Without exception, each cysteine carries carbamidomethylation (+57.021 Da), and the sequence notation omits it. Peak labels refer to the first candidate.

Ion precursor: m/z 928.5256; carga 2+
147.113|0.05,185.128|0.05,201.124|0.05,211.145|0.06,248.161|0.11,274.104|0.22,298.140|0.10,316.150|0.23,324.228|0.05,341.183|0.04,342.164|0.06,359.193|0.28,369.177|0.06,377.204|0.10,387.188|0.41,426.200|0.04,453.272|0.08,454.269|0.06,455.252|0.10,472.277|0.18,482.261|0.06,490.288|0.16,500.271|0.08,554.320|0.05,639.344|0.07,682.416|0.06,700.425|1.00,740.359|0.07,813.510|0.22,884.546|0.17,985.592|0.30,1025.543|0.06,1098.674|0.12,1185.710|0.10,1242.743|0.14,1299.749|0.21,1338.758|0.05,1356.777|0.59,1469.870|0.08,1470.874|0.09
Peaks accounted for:
* 147.11 = y1
* 248.16 = y2
* 377.20 = y3
* 490.29 = y4
* 700.43 = y6
* 813.51 = y7
* 884.55 = y8
* 985.59 = y9
* 1098.67 = y10
* 1185.71 = y11
* 1242.74 = y12
* 1299.75 = y13
* 1356.78 = y14
* 1469.87 = y15
* 201.12 = b2
* 316.15 = b3
* 387.19 = b4
* 500.27 = b5
* 359.19 = y3-H2O
* 472.28 = y4-H2O
* 682.42 = y6-H2O
* 1338.76 = y14-H2O
* 298.14 = b3-H2O
* 369.18 = b4-H2O
* 482.26 = b5-H2O
* 740.36 = b9-H2O
* 185.13 = internal AL
* 211.15 = internal LP
* 274.10 = internal SDA
* 324.23 = internal LPI
* 453.27 = internal PIIE
* 554.32 = internal PIIET
* 1470.87 = y15 M+1
Call: LSDALGGGSLTALPIIETK, 99%
Modifications: none; Chemical formula: C82H142N20O28; Monoisotopic mass: 1855.0302 Da; Precursor mass error: +3.4 ppm; Explained intensity: 93%; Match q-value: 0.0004

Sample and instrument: Digested with trypsin. Instrument = Q Exactive; fragmentation = HCD.